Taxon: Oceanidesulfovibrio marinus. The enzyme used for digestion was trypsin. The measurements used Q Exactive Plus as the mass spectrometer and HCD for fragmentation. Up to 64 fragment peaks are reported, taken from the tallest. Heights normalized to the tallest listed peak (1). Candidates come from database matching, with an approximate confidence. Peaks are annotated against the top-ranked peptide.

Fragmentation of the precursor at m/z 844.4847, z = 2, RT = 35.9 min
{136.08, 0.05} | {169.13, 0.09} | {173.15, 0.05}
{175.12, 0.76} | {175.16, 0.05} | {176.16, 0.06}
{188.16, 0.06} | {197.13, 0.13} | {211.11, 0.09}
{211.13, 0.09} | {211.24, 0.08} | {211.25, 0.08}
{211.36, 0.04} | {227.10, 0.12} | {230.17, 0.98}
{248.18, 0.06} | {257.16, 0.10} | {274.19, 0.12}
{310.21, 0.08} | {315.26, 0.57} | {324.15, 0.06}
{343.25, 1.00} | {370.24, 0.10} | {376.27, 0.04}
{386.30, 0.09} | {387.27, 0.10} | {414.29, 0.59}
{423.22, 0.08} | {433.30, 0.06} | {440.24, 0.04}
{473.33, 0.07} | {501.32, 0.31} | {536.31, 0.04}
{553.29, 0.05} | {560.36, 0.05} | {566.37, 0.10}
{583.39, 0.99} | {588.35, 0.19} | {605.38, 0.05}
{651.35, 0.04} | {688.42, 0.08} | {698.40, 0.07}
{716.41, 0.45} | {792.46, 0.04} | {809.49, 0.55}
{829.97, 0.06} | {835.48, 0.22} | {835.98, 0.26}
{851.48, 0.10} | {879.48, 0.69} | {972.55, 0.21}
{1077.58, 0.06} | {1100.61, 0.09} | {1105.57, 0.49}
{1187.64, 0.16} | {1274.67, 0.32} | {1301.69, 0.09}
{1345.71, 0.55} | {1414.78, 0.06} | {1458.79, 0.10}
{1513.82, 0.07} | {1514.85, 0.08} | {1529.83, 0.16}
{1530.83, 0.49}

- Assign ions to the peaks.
  y1 (175.12); y2 (274.19); y3 (387.27); y5 (583.39); y7 (809.49); y8 (972.55); y9 (1100.61); y10 (1187.64); y11 (1274.67); y12 (1345.71); b1 (343.25); b2 (414.29); b3 (501.32); b4 (588.35); b5 (716.41); b6 (879.48); b8 (1105.57); b10 (1301.69); b11 (1414.78); y2-NH3 (257.16); y3-NH3 (370.24); y5-NH3 (566.37); y7-NH3 (792.46); b5-H2O (698.40); a1 (315.26); a2 (386.30); a3 (473.33); a4 (560.36); a5 (688.42); a6 (851.48); a8 (1077.58); precursor-H2O++ (835.48); precursor-NH3++ (835.98); internal PV-CO (169.13); internal PV (197.13); internal PE (227.10); internal PVI (310.21); internal PEP (324.15); internal PEPV (423.22); internal PEPVI (536.31); immonium Y (136.08); intact tag (230.17)

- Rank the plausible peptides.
  (+229.16)-IASSQYPEPVIVR
Est. probability: 0.99